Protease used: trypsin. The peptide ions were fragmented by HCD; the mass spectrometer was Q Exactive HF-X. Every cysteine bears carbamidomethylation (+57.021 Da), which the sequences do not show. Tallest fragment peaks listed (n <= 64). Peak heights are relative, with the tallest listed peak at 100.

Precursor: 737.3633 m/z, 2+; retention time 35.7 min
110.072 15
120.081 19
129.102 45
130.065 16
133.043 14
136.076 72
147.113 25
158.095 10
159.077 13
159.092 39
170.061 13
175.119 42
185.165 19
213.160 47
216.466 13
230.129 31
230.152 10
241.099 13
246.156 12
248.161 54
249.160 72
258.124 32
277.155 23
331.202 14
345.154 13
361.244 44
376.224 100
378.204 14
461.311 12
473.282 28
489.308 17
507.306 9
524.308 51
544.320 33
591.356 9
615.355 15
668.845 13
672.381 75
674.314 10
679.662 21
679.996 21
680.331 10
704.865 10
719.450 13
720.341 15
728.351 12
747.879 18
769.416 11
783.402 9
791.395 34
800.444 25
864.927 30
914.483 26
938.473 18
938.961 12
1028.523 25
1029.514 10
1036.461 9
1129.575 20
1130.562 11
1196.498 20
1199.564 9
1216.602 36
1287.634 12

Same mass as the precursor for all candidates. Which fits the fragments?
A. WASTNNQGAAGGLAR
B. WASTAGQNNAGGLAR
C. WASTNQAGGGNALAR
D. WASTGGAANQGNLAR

A, that is, WASTNNQGAAGGLAR.

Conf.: near certain, 99%
Peak identities:
mz,ion
158.095,y1-17
159.092,W immonium
175.119,y1
230.129,a2
246.156,y2
258.124,b2
345.154,b3
473.282,y5
544.320,y6
615.355,y7
672.381,y8
728.351,precursor-18^2+
783.402,y9-17
800.444,y9
914.483,y10
1028.523,y11
1129.575,y12
1199.564,y13-17
1216.602,y13
1287.634,y14